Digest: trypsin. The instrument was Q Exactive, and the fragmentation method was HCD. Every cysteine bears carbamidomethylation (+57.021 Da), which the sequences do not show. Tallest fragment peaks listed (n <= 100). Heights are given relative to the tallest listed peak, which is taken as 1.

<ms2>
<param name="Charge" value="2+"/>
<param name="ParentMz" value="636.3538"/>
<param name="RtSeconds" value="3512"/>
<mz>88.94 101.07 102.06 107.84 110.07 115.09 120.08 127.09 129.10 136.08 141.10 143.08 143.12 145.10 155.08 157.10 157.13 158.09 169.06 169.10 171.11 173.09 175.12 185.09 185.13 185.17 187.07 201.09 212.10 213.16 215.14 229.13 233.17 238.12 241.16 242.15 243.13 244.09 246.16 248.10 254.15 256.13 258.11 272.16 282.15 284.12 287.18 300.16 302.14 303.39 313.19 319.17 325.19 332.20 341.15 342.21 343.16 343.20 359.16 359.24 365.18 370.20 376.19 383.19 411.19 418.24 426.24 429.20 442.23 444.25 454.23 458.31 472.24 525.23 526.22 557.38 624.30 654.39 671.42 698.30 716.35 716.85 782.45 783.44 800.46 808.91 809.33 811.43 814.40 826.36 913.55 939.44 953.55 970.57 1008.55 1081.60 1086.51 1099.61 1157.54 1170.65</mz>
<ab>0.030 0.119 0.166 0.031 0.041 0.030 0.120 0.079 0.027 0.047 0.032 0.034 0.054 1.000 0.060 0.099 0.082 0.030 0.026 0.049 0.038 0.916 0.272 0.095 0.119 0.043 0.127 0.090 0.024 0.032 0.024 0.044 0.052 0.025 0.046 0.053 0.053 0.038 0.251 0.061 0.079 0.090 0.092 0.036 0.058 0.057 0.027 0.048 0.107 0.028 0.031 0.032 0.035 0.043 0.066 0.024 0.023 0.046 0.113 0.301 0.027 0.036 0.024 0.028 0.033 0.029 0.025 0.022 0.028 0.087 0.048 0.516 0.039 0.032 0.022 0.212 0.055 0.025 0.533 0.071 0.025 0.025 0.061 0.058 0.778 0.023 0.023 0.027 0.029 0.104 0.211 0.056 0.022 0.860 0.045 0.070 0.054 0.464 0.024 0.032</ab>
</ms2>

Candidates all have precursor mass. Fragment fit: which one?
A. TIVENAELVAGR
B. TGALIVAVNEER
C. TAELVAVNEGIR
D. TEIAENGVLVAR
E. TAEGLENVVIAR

E fits best.

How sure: confident, 99%
Marked peaks: y1 +R = 175.12, y2 +A = 246.16, y3 +I = 359.24, y4 +V = 458.31, y5 +V = 557.38, y6 +N = 671.42, y7 +E = 800.46, y8 +L = 913.55, y9 +G = 970.57, y10 +E = 1099.61, y11 +A = 1170.65, b2 +TA = 173.09, b3 +E = 302.14, b4 +G = 359.16, b5 +L = 472.24, b8 +ENV = 814.40, y1-NH3 = 158.09, y2-NH3 = 229.13, y3-NH3 = 342.21, y6-NH3 = 654.39, y7-H2O = 782.45, y7-NH3 = 783.44, y9-NH3 = 953.55, y10-H2O = 1081.60, b2-H2O = 155.08, b3-H2O = 284.12, b4-H2O = 341.15, b5-H2O = 454.23, b7-NH3 = 698.30, a2 = 145.10, a5 = 444.25, int. GL-CO = 143.12, int. IA-CO = 157.13, int. EG-H2O = 169.06, int. GL = 171.11, int. IA = 185.13, int. VI-CO = 185.17, int. EG = 187.07, int. AE = 201.09, int. VI = 213.16, int. LE-CO = 215.14, int. LE = 243.13, int. EN = 244.09, int. AEG = 258.11, int. EGL-H2O = 282.15, int. EGL = 300.16, int. NVV = 313.19, int. ENV = 343.16, int. EGLE = 429.20, int. ENVV = 442.23, immonium E = 102.06